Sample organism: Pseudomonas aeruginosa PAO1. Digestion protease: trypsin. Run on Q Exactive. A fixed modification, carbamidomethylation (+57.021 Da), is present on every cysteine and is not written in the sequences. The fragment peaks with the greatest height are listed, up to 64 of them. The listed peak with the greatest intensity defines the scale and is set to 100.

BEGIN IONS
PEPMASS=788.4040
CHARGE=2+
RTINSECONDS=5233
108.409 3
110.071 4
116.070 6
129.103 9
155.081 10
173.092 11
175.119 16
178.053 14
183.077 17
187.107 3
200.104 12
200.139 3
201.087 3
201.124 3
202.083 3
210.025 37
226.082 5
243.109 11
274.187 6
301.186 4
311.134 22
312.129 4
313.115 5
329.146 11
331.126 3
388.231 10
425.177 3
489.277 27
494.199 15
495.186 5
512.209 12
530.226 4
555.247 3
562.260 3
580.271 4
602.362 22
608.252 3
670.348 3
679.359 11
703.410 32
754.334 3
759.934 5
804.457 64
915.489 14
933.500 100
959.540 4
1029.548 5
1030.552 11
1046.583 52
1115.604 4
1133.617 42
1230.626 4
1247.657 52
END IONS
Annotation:
* 175.119 = y1+
* 274.187 = y2+
* 388.231 = y3+
* 489.277 = y4+
* 602.362 = y5+
* 703.410 = y6+
* 804.457 = y7+
* 933.500 = y8+
* 1046.583 = y9+
* 1133.617 = y10+
* 1247.657 = y11+
* 201.087 = b2+
* 329.146 = b3+
* 915.489 = y8-H2O+
* 1029.548 = y9-NH3+
* 1115.604 = y10-H2O+
* 1230.626 = y11-NH3+
* 679.359 = y12-H2O++
* 183.077 = b2-H2O+
* 311.134 = b3-H2O+
* 425.177 = b4-H2O+
* 512.209 = b5-H2O+
* 754.334 = b7-H2O+
* 173.092 = a2+
* 200.104 = int(AQ)
* 201.124 = int(SL)
* 202.083 = int(NS)
* 243.109 = int(QN)
Best candidate: EAQNSLETTLTNVR
Match confidence: firm, 99%
Molecular formula: C64H110N20O26
Calculated monoisotopic mass: 1574.7900 Da
Explained intensity: 77%
Backbone bonds with an ion: 12 of 13
Source protein: Magnesium-transporting ATPase, P-type 1 (mgtA, Q9HUY5)
Residues: 27-40
Taxon: Pseudomonas aeruginosa
Residues whose order the peaks leave open: E1-A2